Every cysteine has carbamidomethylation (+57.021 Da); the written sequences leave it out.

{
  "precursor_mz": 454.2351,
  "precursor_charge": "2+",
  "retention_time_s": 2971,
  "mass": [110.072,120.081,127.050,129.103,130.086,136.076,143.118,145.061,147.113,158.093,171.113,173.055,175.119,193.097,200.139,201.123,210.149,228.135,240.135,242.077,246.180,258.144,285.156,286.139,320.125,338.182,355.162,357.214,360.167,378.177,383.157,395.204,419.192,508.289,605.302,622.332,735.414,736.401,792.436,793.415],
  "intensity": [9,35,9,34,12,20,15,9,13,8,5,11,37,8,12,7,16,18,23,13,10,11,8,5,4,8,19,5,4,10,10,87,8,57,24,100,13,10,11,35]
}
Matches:
1) N(deam)GLNIGYR, 95%
PTMs: deamidation on N1 | Precursor mass error: -0.3 ppm | Species: Clostridioides difficile
What each peak is:
mz,ion
136.076,imm Y
143.118,int(GL-CO)
145.061,a2
158.093,y1-NH3
171.113,int(GL)
173.055,b2
175.119,y1
200.139,int(LN-CO)
228.135,int(LN)
258.144,a3
285.156,int(GLN)
286.139,b3
338.182,y2
378.177,y3-NH3
383.157,b4-NH3
395.204,y3
508.289,y4
605.302,y5-NH3
622.332,y5
735.414,y6
792.436,y7

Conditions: Material from Clostridioides difficile 630 was analysed. Sample details: strain: 630; material: spores; extract: total spore proteins, urea 8 M. Proteins were digested with trypsin. Recorded with HCD fragmentation (instrument: Q Exactive HF).